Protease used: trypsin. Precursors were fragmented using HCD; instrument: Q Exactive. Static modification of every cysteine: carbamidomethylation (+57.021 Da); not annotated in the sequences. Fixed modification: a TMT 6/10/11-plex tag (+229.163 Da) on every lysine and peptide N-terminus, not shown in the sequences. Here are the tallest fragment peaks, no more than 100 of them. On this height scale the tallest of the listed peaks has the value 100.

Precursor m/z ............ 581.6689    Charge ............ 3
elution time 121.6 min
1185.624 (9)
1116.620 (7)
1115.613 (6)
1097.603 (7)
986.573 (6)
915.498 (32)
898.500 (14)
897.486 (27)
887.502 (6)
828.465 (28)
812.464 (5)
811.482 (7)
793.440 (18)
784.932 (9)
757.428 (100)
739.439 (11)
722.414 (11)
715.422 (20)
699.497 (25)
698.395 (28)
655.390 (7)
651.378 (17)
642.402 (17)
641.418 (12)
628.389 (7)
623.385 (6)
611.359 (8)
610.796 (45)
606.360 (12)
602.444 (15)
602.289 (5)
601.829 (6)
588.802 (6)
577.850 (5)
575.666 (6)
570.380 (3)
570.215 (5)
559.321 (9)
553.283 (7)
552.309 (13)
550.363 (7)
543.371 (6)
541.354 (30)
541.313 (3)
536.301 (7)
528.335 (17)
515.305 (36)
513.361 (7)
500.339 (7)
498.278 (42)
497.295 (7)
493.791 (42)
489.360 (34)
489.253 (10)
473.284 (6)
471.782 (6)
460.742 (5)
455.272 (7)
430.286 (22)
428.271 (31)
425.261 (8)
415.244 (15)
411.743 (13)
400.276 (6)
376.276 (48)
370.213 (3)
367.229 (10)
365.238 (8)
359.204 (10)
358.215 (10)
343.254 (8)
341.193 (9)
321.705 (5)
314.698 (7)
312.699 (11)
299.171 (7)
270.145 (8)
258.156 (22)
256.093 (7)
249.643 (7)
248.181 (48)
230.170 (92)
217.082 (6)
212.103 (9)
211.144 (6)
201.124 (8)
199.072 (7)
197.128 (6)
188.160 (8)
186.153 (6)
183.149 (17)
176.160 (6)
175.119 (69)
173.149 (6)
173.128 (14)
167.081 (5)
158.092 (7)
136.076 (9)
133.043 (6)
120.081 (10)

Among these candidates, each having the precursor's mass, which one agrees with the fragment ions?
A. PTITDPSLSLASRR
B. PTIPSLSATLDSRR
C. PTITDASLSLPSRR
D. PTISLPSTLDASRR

C

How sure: 99%
Marked peaks:
mz,ion
158.09,y1-NH3
173.13,int SL-CO
175.12,y1
183.15,int LP-CO
199.07,int TD-H2O
201.12,int SL
211.14,int LP
217.08,int TD
230.17,whole tag
249.64,y4-NH3++
258.16,y4++
314.70,y5++
341.19,int PSR
358.22,y6++
400.28,a2
428.27,b2
493.79,y9++
497.30,y4-H2O
498.28,y4-NH3
513.36,a3
515.31,y4
541.35,b3
575.67,precursor-H2O+++
601.83,y11++
611.36,y5-NH3
628.39,y5
642.40,b4
698.40,y6-NH3
715.42,y6
757.43,b5
811.48,y7-NH3
828.47,b6
887.50,a7
897.49,b7-H2O
915.50,b7
986.57,y9
1097.60,b9-H2O
1115.61,b9
1116.62,b9 isotope
1185.62,y11-NH3